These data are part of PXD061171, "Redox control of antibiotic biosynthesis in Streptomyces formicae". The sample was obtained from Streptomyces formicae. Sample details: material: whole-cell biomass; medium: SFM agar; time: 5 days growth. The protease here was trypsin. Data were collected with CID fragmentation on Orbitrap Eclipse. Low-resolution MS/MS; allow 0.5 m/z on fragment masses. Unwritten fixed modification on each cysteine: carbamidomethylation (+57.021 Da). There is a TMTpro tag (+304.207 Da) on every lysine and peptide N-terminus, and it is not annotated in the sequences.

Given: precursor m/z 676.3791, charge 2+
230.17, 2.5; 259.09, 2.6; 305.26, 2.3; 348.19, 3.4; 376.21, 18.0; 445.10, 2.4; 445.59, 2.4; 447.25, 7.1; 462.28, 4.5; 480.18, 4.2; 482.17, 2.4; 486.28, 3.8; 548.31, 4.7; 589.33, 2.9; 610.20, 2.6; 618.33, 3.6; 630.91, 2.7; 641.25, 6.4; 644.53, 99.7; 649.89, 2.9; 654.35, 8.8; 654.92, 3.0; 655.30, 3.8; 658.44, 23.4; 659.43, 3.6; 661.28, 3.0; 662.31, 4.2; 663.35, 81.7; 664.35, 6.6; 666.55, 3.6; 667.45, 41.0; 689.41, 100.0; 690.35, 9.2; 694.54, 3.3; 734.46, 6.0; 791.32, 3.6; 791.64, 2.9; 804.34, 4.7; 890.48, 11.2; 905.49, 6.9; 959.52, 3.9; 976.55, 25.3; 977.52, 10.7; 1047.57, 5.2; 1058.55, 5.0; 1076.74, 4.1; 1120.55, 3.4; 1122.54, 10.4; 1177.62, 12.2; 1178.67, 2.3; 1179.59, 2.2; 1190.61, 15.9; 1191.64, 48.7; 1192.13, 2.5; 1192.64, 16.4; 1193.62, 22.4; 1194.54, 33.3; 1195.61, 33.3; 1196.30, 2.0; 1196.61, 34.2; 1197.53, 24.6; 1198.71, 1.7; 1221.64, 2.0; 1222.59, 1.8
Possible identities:
1. AATDAGVSVTR | secure, 99%
Modifications: only the fixed ones; Calculated monoisotopic mass: 1350.7428 Da; Precursor error: +0.6 ppm; Cleavages seen: 9 of 10; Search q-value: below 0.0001; Protein: Putative lipoprotein (KY5_3299c, A0A291Q9Z6); Protein positions: 95-105; Precursor neutral mass: 1350.744 Da
Fragment annotation: 462.28 [y4], 618.33 [y6], 689.41 [y7], 804.34 [y8], 905.49 [y9], 976.55 [y10], 376.21 [b1], 447.25 [b2], 548.31 [b3], 663.35 [b4], 734.46 [b5], 791.32 [b6], 890.48 [b7], 977.52 [b8], 1177.62 [b10], 259.09 [y2-NH3], 1058.55 [b9-H2O], 348.19 [a1], 667.45 [precursor-H2O 2+], 664.35 [b4 M+1], 690.35 [y7 M+1], 1178.67 [b10 M+1]